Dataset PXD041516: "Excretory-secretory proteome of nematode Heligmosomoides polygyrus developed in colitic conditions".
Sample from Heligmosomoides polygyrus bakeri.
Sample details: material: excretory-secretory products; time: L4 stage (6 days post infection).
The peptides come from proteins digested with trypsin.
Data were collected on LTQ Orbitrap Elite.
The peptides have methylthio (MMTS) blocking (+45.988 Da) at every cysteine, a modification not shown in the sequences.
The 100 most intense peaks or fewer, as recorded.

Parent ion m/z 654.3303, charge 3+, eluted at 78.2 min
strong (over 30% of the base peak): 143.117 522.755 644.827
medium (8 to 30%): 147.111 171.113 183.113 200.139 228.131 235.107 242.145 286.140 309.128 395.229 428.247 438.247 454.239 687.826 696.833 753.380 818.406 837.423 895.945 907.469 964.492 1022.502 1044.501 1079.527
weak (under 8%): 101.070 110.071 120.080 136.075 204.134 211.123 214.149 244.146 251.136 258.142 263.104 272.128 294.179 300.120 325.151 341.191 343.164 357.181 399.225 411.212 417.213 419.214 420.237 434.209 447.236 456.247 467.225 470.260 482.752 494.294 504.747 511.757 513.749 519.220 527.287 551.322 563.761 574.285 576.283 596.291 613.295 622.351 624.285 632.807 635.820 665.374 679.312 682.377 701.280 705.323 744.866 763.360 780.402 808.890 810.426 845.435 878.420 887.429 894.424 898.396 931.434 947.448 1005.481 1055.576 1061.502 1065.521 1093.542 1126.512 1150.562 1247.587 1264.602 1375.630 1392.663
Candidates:
- AVN(deam)GLLQNGANAGDNLPHGK [high, 99%]
Modified residues: deamidation on N3; Molecular formula: C82H133N27O29; Calculated mass: 1959.9763 Da; Precursor mass error: -3.7 ppm; Matched intensity: 35%; Cleavages seen: 16 of 19; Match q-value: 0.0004; Protein: SCP domain-containing protein (HPBE_LOCUS11707, A0A183FU71); Organism: Heligmosomoides polygyrus; Order taken from the database: A1-V2, N11-A12, N15-L16
Ion assignments:
y1 147.111
y2 204.134
y3 341.191
y4 438.247
y6 665.374
y7 780.402
y8 837.423
y8 2+ 419.214
y10 1022.502
y10 2+ 511.757
y11 1093.542
y12 1150.562
y13 1264.602
y13 2+ 632.807
y14 1392.663
y14 2+ 696.833
y15 2+ 753.380
y18 2+ 895.945
b2 171.113
b3 286.140
b4 343.164
b5 456.247
y4-H2O 420.237
y10-NH3 1005.481
y13-NH3 1247.587
y13-NH3 2+ 624.285
y14-NH3 1375.630
y14-H2O 2+ 687.826
y15-NH3 2+ 744.866
y18-NH3 2+ 887.429
b4-H2O 325.151
a2 143.117
a3 258.142
internal N(deam)GLL 399.225
immonium Q 101.070
immonium H 110.071